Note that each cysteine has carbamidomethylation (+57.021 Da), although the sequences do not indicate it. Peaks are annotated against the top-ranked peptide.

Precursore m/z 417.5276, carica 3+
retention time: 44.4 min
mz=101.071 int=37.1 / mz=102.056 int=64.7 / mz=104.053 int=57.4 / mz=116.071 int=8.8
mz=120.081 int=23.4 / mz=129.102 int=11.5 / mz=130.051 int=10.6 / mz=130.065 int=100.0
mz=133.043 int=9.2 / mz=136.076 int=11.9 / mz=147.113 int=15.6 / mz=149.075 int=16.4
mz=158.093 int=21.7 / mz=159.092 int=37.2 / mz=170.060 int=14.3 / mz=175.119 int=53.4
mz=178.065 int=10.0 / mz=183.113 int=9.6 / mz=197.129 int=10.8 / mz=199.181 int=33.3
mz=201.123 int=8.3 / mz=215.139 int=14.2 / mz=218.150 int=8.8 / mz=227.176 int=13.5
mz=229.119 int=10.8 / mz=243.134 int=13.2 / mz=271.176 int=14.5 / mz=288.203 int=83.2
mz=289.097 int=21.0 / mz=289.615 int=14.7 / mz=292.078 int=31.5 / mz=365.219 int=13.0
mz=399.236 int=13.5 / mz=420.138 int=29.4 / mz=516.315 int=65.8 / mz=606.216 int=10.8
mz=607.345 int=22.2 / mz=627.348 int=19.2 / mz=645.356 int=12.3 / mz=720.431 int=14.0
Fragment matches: 175.12 y1 +R | 288.20 y2 +I | 516.32 y4 +VE | 645.36 y5 +E | 292.08 b2 +MC | 420.14 b3 +Q | 606.22 b4 +W | 158.09 y1-NH3 | 271.18 y2-NH3 | 399.24 y3-H2O | 627.35 y5-H2O | 201.12 internal EV-CO | 215.14 internal EI-CO | 229.12 internal EV | 243.13 internal EI | 289.10 internal CQ | 101.07 Imm-Q | 102.06 Imm-E | 104.05 Imm-M | 133.04 Imm-C(cam) | 159.09 Imm-W
Best match: MCQWEVEIR
Reliability: 99%
Other possibilities: none found
Mods: only the fixed ones | Chemical formula: C53H83N15O16S2 | Calculated mass: 1249.5584 Da | Error: +2.1 ppm | Intensity explained: 63% | Backbone bonds with an ion: 6 of 8 | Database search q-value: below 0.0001 | Measured neutral mass: 1249.561 Da | Order not shown by the fragments: M1-C2, V6-E7

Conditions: Digest: trypsin. Frag. method: HCD.